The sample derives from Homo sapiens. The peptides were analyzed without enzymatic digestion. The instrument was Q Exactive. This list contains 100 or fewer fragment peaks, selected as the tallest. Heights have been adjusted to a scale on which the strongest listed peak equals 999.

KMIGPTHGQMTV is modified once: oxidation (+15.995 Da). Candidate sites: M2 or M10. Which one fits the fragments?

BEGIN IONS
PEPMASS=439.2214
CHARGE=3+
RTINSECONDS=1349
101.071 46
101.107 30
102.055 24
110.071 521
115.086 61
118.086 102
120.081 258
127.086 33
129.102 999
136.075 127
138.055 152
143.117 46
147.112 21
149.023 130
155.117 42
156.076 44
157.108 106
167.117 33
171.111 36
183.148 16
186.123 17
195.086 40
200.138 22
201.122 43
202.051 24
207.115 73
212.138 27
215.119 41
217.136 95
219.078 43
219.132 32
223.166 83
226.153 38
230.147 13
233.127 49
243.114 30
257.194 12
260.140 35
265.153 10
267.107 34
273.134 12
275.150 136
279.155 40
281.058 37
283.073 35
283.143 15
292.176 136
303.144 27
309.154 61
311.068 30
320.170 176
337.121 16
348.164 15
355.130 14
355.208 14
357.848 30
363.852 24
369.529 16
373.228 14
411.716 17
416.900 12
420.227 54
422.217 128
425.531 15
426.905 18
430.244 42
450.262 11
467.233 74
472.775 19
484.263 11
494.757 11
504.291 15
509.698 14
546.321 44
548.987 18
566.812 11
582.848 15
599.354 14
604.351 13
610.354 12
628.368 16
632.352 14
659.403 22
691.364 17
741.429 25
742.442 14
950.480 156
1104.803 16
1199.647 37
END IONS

The site is M10, and the peptide is written KMIGPTHGQM[Oxidation]TV. Putting the modification on M10 matches b(2) at 260.140, b(4) at 430.244 and b(9) at 950.480; putting it on M2 does not.

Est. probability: 0.99
Annotation: 101.071 [Imm-Q] | 101.107 [a(1)] | 110.071 [Imm-H] | 118.086 [y(1)] | 201.122 [y(2)-H2O] | 207.115 [b(4)-NH3++] | 219.132 [y(2)] | 243.114 [b(2)-NH3] | 260.140 [b(2)] | 355.208 [b(3)-H2O] | 373.228 [b(3)] | 411.716 [b(8)++] | 430.244 [b(4)] | 467.233 [b(9)-NH3++] | 950.480 [b(9)]